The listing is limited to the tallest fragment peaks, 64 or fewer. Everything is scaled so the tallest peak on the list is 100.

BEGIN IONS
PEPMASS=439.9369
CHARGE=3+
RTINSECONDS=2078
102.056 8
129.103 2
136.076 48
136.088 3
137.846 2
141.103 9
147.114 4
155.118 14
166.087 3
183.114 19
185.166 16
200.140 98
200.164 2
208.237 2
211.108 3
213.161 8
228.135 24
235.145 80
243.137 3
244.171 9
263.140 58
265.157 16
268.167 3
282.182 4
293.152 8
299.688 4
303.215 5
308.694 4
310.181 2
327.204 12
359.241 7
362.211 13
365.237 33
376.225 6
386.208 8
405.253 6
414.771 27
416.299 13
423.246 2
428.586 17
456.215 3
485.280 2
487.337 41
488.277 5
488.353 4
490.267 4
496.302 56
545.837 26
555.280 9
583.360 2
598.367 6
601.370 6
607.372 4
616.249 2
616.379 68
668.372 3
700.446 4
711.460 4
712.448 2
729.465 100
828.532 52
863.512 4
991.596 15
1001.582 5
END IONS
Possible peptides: {"NLVYVLEAIRK": 0.99}
PTMs: none | Theoretical neutral mass: 1316.7816 Da | Backbone bonds with an ion: 9 of 10 | From protein: Large ribosomal subunit protein uL10 (rplJ, A0A1M6LZF4) | Position in protein: 159-169 | Neutral mass: 1316.789 Da | Stretches of unproven order: N1-L2
Explained peaks: 147.11 is y1, 303.22 is y2, 416.30 is y3, 487.34 is y4, 244.17 is y4^2, 616.38 is y5, 308.69 is y5^2, 729.47 is y6, 365.24 is y6^2, 828.53 is y7, 414.77 is y7^2, 991.60 is y8, 496.30 is y8^2, 545.84 is y9^2, 228.14 is b2, 327.20 is b3, 490.27 is b4, 129.10 is y1-H2O, 598.37 is y5-H2O, 299.69 is y5-H2O^2, 711.46 is y6-H2O, 211.11 is b2-NH3, 310.18 is b3-NH3, 200.14 is a2, 185.17 is int. LV-CO, 213.16 is int. LV, 235.15 is int. VY-CO, 243.14 is int. LE, 263.14 is int. VY, 362.21 is int. VYV, 376.23 is int. LVY, 102.06 is E immonium, 136.08 is Y immonium

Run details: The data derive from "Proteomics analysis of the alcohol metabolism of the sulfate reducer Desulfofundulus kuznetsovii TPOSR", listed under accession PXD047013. Species sampled: Desulfofundulus sp. TPOSR. The peptides come from proteins digested with trypsin. Instrument: Orbitrap Exploris 480; fragmentation: HCD.